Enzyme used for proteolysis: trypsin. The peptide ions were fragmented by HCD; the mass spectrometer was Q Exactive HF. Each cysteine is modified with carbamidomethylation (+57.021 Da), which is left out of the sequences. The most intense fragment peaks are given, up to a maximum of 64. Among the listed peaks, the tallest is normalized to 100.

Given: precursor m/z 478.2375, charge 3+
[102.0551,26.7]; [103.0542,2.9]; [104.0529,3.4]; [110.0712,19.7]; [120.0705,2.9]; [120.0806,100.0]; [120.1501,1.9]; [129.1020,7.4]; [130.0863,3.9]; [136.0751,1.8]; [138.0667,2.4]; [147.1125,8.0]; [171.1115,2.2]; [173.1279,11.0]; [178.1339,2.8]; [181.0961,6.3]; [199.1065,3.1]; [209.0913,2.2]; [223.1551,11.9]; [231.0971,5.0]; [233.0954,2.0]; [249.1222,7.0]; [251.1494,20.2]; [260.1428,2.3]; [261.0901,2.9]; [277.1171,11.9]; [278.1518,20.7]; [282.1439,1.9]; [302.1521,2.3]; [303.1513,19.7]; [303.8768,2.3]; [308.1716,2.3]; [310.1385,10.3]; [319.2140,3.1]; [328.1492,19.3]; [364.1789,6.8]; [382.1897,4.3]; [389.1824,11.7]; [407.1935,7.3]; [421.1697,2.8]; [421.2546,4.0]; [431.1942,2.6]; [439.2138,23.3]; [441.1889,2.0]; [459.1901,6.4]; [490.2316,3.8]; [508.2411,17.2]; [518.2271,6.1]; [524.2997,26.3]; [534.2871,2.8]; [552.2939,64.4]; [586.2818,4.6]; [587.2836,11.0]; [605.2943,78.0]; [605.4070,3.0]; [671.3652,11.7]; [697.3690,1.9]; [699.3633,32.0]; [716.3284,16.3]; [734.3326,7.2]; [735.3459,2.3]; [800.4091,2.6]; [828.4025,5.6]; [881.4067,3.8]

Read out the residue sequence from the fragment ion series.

At charge 3+, a precursor m/z of 478.2375 gives a neutral mass of 1431.691 Da.

The y series goes from the C-terminus, and its starting value is water plus a proton (19.018):
y1 147.1125: +128.0947 = K
y2 278.1518: +131.0393 = M
y3 407.1935: +129.0417 = E
y4 508.2411: +101.0476 = T
y5 605.2943: +97.0532 = P
y6 734.3326: +129.0383 = E
y7 881.4067: +147.0741 = F
What is left from the last y ion to MH+: 551.29 = residues not identified by this step

The b series is read from the N-terminus and starts from a proton (1.007):
b2 251.1494: +250.1421 = possibly H + L/I (order not shown)
b3 382.1897: +131.0403 = M
b4 439.2138: +57.0241 = G
b5 552.2939: +113.0801 = L/I
b6 699.3633: +147.0694 = F
b7 828.4025: +129.0392 = E

Putting the steps together: <250.1421>MGLFEPTEMK. This is not a full sequence. Leu and Ile weigh the same, so both are written L.

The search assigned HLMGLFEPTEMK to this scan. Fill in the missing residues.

- HL: calculated 250.143, observed 250.1421
The whole peptide comes to 1431.689 Da, against 1431.691 measured.

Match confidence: 0.99
Marked peaks: 120.0806: imm F | 605.2943: y5 | 552.2939: b5 | 699.3633: b6 | 102.0551: imm E | 524.2997: a5 | 439.2138: b4 | 278.1518: y2 | 251.1494: b2 | 303.1513: y5^2+ | 110.0712: imm H | 328.1492: int(EPT) | 508.2411: y4 | 716.3284: y6-18 | 223.1551: a2 | 277.1171: int(FE) | 671.3652: a6 | 389.1824: y3-18 | 587.2836: y5-18 | 310.1385: int(EPT-18) | 147.1125: y1 | 129.1020: y1-18 | 407.1935: y3 | 734.3326: y6 | 249.1222: int(FE-28) | 364.1789: b3-18 | 459.1901: int(PTEM) | 181.0961: int(PT-18) | 828.4025: b7 | 231.0971: int(TE) | 382.1897: b3 | 130.0863: y1-17 | 490.2316: y4-18 | 881.4067: y7 | 104.0529: imm M | 199.1065: int(PT) | 261.0901: int(EM) | 534.2871: b5-18 | 800.4091: a7 | 260.1428: y2-18 | 302.1521: int(LMG) | 171.1115: int(GL) | 233.0954: int(EM-28)